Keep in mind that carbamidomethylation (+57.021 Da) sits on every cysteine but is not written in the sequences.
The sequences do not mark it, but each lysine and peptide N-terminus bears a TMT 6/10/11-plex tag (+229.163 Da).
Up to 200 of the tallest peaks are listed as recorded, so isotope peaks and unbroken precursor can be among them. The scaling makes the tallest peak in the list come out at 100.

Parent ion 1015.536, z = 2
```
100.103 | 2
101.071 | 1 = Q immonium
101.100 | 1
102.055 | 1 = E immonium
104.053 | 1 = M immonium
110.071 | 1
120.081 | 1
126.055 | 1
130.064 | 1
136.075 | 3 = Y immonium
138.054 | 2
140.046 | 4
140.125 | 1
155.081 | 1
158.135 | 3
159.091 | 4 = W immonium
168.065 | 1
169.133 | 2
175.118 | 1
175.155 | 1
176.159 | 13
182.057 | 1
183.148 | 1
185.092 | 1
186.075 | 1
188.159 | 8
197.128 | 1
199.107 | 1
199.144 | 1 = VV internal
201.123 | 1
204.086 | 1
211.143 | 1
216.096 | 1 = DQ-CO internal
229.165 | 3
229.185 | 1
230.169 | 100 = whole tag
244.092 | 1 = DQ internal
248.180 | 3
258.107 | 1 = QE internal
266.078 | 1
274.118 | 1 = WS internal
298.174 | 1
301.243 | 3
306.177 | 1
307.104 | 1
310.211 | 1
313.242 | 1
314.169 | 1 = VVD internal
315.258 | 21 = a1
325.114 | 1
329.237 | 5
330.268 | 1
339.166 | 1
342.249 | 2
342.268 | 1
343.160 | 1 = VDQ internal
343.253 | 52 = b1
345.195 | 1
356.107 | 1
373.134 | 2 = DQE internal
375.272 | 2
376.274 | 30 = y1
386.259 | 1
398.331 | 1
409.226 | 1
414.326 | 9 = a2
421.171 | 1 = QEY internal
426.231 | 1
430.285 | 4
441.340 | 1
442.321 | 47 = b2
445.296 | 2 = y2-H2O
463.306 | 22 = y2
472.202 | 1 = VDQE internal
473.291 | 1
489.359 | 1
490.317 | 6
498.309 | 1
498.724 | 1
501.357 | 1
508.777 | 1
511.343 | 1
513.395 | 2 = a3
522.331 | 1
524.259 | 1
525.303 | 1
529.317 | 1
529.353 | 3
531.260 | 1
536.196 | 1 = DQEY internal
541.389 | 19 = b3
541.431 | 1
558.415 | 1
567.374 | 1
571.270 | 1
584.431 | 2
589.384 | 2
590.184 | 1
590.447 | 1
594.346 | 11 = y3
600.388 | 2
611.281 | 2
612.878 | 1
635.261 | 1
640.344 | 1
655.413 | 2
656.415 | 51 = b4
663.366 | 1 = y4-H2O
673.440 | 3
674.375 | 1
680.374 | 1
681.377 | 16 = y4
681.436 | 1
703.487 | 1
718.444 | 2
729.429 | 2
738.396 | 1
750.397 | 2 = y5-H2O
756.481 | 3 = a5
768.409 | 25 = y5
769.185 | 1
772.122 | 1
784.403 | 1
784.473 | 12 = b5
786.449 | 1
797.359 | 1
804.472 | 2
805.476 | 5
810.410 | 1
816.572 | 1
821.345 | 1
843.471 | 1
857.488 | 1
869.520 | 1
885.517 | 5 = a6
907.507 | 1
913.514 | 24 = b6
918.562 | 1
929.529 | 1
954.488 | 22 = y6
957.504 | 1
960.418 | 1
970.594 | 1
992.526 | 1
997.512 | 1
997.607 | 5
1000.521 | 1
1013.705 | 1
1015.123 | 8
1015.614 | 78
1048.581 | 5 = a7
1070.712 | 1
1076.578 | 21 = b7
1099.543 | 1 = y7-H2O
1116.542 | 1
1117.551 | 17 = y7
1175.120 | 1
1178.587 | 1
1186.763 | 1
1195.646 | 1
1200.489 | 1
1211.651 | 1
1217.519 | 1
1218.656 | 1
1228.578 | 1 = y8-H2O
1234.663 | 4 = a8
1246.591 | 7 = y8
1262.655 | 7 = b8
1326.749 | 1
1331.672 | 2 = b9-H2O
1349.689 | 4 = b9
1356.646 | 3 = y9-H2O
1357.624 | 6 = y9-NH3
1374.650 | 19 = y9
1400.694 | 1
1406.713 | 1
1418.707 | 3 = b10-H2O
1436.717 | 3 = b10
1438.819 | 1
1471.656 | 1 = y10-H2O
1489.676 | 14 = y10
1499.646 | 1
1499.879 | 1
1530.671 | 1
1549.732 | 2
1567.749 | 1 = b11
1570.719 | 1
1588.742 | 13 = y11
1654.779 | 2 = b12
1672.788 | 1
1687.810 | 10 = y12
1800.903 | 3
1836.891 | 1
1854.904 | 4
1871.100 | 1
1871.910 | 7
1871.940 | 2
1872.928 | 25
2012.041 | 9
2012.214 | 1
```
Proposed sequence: LVVDQEYWSSMSK
Probability correct: 99%
Formula: C86[13C]8H146N18[15N]2O27S
Bond coverage: 12 of 12
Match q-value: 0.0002
Observed mass: 2029.057 Da

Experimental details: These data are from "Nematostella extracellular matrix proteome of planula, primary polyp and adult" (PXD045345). Species of origin: Nematostella vectensis. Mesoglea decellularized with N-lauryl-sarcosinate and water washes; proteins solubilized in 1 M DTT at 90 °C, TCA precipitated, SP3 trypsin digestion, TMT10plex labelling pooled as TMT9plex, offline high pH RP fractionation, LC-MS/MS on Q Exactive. Conditions of this sample: material: decellularized mesoglea (extracellular matrix). The peptides come from proteins digested with trypsin. The experiment used Q Exactive as its mass spectrometer.